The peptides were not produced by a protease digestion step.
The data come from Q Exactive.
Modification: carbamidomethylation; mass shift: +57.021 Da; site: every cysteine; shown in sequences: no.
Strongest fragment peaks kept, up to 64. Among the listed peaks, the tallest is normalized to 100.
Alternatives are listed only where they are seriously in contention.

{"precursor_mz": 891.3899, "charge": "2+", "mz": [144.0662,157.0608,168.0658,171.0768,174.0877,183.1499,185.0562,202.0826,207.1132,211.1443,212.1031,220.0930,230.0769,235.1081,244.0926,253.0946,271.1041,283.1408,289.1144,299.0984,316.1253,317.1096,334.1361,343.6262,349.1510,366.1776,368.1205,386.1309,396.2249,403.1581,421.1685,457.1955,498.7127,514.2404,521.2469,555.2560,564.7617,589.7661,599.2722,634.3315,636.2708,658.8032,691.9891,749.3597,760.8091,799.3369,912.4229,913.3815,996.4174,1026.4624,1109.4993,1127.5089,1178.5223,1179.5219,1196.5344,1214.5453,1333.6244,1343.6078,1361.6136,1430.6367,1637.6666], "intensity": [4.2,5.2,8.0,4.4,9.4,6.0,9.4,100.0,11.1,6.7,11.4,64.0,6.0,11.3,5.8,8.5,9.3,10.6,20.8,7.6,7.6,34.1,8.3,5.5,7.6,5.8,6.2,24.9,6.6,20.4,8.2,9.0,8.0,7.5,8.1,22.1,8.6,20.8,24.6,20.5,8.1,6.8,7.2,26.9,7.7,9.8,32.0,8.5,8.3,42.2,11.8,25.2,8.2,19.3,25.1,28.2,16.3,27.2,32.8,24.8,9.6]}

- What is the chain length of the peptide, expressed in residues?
  Residues: 16.

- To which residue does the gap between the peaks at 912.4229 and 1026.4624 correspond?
  Spacing 114.0395 -> asparagine (N), residue mass 114.0429.

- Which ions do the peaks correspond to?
  220.0930 y2; 334.1361 y3; 421.1685 y4; 211.1443 b2; 396.2249 b4; 634.3315 b6; 749.3597 b7; 912.4229 b8; 1026.4624 b9; 1127.5089 b10; 1214.5453 b11; 1361.6136 b12; 202.0826 y2-H2O; 316.1253 y3-H2O; 317.1096 y3-NH3; 403.1581 y4-H2O; 1109.4993 b10-H2O; 555.2560 b10-H2O 2+; 1196.5344 b11-H2O; 1343.6078 b12-H2O; 1430.6367 b13-H2O; 183.1499 a2; 1333.6244 a12; 207.1132 int(SF-CO); 212.1031 int(PN); 235.1081 int(SF); 253.0946 int(HD); 271.1041 int(SNS-H2O); 283.1408 int(PNA); 289.1144 int(SNS); 349.1510 int(FSN); 521.2469 int(PNATH); 636.2708 int(PNATHD)

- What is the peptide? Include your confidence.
  LPNATHDYNTSFSNSN
Match probability: 99%
Alternative assignments: none close